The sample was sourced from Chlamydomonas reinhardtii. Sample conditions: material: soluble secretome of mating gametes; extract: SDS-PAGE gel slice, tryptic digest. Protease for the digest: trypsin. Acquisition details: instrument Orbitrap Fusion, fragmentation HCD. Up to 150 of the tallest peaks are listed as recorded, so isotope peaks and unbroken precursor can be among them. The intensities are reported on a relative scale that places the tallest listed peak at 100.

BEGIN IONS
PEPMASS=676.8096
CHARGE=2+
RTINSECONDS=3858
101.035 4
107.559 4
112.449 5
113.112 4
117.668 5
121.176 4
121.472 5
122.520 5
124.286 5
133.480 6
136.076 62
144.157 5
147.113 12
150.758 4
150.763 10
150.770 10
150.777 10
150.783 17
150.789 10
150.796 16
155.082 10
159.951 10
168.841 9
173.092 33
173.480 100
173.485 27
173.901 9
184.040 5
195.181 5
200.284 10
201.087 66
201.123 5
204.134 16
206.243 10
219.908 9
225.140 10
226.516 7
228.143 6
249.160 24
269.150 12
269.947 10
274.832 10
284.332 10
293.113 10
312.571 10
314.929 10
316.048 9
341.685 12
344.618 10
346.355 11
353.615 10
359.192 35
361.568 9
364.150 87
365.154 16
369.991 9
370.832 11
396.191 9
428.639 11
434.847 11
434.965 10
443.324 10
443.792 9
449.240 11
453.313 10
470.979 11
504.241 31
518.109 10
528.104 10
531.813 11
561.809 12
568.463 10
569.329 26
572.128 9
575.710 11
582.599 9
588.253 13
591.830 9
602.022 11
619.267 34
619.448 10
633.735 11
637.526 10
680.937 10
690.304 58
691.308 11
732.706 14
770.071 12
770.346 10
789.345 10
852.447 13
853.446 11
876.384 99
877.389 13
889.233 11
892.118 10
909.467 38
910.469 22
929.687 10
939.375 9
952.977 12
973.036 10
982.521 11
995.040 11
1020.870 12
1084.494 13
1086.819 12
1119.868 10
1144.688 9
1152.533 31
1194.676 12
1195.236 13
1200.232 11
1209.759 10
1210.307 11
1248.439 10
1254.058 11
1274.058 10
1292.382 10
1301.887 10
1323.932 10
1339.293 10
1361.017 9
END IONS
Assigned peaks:
- 147.113: y1 +K
- 204.134: y2 +G
- 504.241: y5 +GNE
- 619.267: y6 +D
- 690.304: y7 +A
- 876.384: y8 +W
- 1152.533: y10 +YI
- 201.087: b2 +AE
- 364.150: b3 +Y
- 173.092: a2
- 136.076: immonium Y
- 365.154: b3+i
- 691.308: y7+i
- 877.389: y8+i
What it could be: {"AEYIWADGNEGK": 0.99}
Chemical formula: C60H85N15O21; Monoisotopic mass: 1351.6044 Da; Mass error: +0.1 ppm; Share of listed intensity explained: 31%; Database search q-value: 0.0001; Measured neutral mass: 1351.605 Da; Order not shown by the fragments: A1-E2, G8-E10